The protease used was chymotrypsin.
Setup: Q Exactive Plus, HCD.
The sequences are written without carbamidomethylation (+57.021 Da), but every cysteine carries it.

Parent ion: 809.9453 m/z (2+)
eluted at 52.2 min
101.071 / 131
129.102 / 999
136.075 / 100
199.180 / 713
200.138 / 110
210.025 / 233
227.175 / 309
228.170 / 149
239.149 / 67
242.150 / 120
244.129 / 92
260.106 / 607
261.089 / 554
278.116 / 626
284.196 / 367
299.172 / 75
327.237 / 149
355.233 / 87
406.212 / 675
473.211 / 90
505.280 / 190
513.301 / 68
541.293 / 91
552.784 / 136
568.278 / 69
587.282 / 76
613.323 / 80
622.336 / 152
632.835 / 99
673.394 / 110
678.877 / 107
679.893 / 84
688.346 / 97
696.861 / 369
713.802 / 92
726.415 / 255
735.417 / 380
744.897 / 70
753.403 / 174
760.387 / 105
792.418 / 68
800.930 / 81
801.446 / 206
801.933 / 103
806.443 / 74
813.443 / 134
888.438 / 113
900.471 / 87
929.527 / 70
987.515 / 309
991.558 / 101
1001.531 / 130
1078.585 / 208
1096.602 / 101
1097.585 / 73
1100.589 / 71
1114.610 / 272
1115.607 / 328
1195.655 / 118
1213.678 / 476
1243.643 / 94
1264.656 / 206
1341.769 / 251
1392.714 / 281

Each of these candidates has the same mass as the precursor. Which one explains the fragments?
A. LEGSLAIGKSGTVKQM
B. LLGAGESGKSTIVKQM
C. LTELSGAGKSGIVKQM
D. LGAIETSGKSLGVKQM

Option B.

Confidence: high
What each peak is:
immonium Q	101.071
a2	199.180
b2	227.175
internal-VK	228.170
internal-LGA	242.150
y2-H2O	260.106
y2-NH3	261.089
y2	278.116
b3	284.196
internal-LGAG	299.172
a4	327.237
b4	355.233
y3	406.212
y4	505.280
a6	513.301
b6	541.293
y12 2+	632.835
y14-NH3 2+	688.346
y14 2+	696.861
b15-H2O 2+	726.415
b15 2+	735.417
y15 2+	753.403
y7	806.443
b9	813.443
b10	900.471
y9	991.558
b11	1001.531
y10	1078.585
b12-H2O	1096.602
b12-NH3	1097.585
b12	1114.610
b12 isotope	1115.607
b13-H2O	1195.655
b13	1213.678
y12	1264.656
b14	1341.769
y14	1392.714